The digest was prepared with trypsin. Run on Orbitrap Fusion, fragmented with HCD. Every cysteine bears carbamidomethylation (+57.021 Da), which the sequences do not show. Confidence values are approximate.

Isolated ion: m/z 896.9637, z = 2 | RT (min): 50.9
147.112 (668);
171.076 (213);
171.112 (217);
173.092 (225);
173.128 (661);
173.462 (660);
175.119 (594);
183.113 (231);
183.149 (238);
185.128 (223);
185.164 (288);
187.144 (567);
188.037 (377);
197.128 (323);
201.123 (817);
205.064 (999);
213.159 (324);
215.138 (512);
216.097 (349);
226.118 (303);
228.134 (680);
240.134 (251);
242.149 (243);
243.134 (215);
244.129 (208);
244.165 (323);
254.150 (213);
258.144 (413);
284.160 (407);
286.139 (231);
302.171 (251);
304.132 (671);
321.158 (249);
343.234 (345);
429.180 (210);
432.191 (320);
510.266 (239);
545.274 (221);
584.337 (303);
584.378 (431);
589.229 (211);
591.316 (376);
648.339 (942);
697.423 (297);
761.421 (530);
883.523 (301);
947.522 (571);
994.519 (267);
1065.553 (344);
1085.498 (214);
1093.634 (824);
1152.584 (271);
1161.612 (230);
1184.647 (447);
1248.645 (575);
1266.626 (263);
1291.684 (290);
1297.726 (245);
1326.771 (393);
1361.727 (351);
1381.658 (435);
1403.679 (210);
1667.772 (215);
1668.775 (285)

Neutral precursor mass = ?
It comes to 1791.913 Da, via (m/z − 1.00728) × 2.

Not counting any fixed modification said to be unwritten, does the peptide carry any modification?
Yes. Modification list: oxidation on M2 and oxidation on M14.

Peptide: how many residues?
Residues: 17.

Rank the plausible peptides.
GM[Oxidation]VQLSDVSVLGPM[Oxidation]VTK
Conf.: almost certain

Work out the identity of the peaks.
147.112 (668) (y1+);
171.076 (213) (none);
171.112 (217) (none);
173.092 (225) (none);
173.128 (661) (none);
173.462 (660) (none);
175.119 (594) (none);
183.113 (231) (none);
183.149 (238) (none);
185.128 (223) (none);
185.164 (288) (none);
187.144 (567) (none);
188.037 (377) (none);
197.128 (323) (none);
201.123 (817) (none);
205.064 (999) (b2+);
213.159 (324) (none);
215.138 (512) (none);
216.097 (349) (none);
226.118 (303) (none);
228.134 (680) (none);
240.134 (251) (b3-CH4SO+);
242.149 (243) (none);
243.134 (215) (none);
244.129 (208) (none);
244.165 (323) (none);
254.150 (213) (none);
258.144 (413) (none);
284.160 (407) (none);
286.139 (231) (none);
302.171 (251) (none);
304.132 (671) (b3+);
321.158 (249) (none);
343.234 (345) (none);
429.180 (210) (none);
432.191 (320) (b4+);
510.266 (239) (none);
545.274 (221) (b5+);
584.337 (303) (y6-CH4SO+);
584.378 (431) (none);
589.229 (211) (none);
591.316 (376) (y5+);
648.339 (942) (y6+);
697.423 (297) (y7-CH4SO+);
761.421 (530) (y7+);
883.523 (301) (y9-CH4SO+);
947.522 (571) (y9+);
994.519 (267) (none);
1065.553 (344) (none);
1085.498 (214) (none);
1093.634 (824) (none);
1152.584 (271) (none);
1161.612 (230) (y11+);
1184.647 (447) (y12-CH4SO+);
1248.645 (575) (y12+);
1266.626 (263) (none);
1291.684 (290) (none);
1297.726 (245) (y13-CH4SO+);
1326.771 (393) (none);
1361.727 (351) (y13+);
1381.658 (435) (none);
1403.679 (210) (none);
1667.772 (215) (none);
1668.775 (285) (none)